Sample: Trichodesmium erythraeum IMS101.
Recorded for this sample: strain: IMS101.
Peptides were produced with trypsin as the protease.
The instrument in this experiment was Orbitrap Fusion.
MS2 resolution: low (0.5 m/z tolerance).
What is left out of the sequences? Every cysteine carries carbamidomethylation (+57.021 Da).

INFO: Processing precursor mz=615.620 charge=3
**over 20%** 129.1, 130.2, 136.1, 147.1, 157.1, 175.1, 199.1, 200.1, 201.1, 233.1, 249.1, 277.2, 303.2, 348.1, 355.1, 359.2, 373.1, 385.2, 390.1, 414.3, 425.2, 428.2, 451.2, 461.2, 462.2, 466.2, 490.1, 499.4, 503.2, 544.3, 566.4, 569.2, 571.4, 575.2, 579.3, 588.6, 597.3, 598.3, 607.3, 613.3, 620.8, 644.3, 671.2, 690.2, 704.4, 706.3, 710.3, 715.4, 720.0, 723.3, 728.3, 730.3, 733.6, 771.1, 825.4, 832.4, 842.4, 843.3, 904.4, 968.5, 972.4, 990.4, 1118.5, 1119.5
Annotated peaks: y1 +R at 175.1, y2 +Q at 303.2, y3 +Y at 466.2, y4 +F at 613.3, y5 +D at 728.3, y6 +N at 842.4, y8 +EF at 1118.5, b11 2+ at 690.2, imm. Y at 136.1, y8 isotope at 1119.5
Best candidate: IENEQIEFNDFYQR (very strong)
Mods: none | Cleavages seen: 7 of 13 | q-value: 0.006 | From protein: 1-deoxy-D-xylulose 5-phosphate reductoisomerase (dxr, Q119E5) | Taxon: Trichodesmium erythraeum | Stretches of unproven order: I1-I6, E7-F8